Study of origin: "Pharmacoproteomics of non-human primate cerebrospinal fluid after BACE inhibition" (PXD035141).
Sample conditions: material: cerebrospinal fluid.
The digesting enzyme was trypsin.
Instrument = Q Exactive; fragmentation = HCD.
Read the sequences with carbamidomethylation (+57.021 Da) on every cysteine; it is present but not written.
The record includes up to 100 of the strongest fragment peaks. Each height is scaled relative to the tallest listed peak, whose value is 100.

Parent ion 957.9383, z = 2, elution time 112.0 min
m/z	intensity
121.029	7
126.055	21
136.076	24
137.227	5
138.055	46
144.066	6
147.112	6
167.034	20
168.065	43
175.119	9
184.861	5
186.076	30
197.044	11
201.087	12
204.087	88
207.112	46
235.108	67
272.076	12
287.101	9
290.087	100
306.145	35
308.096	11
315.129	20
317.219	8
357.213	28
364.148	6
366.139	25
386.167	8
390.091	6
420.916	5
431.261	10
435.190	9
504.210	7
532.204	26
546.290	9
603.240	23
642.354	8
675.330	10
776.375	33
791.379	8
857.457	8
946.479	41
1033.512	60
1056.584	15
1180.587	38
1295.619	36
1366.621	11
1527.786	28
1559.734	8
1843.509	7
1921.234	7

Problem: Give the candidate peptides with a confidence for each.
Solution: AYAENADFSGLTEDNGLK, probability 99%

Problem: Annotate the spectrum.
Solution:
136.076: imm Y
147.112: y1
201.087: internal-AE
207.112: a2
235.108: b2
287.101: internal-DNG
306.145: b3
315.129: internal-AEN
317.219: y3
364.148: internal-YAE
386.167: internal-AENA
431.261: y4
435.190: b4
532.204: b5-NH3
546.290: y5
603.240: b6-NH3
675.330: y6
776.375: y7
946.479: y9
1033.512: y10
1180.587: y11
1295.619: y12
1366.621: y13

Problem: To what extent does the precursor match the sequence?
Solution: The theoretical value, m/z 957.9394, yields a relative error of -1.2 ppm.

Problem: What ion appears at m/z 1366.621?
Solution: m/z 1366.621 represents y13, namely the last 13 residues (ADFSGLTEDNGLK), charge 1+.

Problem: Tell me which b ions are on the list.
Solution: b2, b3 and b4.

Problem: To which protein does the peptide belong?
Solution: Alpha-1-antitrypsin (SERPINA7, F7DIN9), residues 328 to 345; number of other genes with the same peptide: 1.